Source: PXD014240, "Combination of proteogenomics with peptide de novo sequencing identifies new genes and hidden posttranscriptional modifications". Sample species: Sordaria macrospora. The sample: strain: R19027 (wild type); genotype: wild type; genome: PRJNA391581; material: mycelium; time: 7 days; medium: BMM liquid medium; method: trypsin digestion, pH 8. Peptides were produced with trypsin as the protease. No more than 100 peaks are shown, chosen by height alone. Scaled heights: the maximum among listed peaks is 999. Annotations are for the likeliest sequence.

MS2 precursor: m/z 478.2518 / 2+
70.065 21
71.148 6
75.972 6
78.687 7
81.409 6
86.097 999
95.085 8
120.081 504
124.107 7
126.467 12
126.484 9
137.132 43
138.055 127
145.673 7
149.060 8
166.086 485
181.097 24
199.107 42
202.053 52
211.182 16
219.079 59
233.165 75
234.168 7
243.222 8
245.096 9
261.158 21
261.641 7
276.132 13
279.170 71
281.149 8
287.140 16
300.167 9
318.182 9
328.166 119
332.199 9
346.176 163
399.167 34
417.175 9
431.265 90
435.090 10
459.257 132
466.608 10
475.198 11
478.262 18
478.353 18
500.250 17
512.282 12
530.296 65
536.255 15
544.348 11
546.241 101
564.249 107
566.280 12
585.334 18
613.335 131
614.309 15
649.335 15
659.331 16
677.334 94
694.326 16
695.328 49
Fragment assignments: 166.086 is y1 +F | 279.170 is y2 +I | 219.079 is b2 +AM(ox) | 417.175 is b4 +PT | 564.249 is b5 +F | 677.334 is b6 +I | 261.158 is y2-H2O | 399.167 is b4-H2O | 500.250 is b5-CH4SO | 546.241 is b5-H2O | 613.335 is b6-CH4SO | 536.255 is a5 | 649.335 is a6 | 181.097 is int PT-H2O | 199.107 is int PT | 245.096 is int M(ox)P | 328.166 is int PTF-H2O | 346.176 is int PTF | 459.257 is int PTFI | 70.065 is immonium P | 86.097 is immonium L/I | 120.081 is immonium F
Best match: AM(ox)PTFIIF
Confidence in the match: firm
Mods: oxidation on M2; Formula: C47H70N8O11S; Precursor error: +0.6 ppm; Matched intensity: 79%; Bond coverage: 5 of 7; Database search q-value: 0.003; Protein's organism: Sordaria macrospora; Peptide ends: one end was not made by the enzyme; Residues the ladder does not order: A1-M2, P3-T4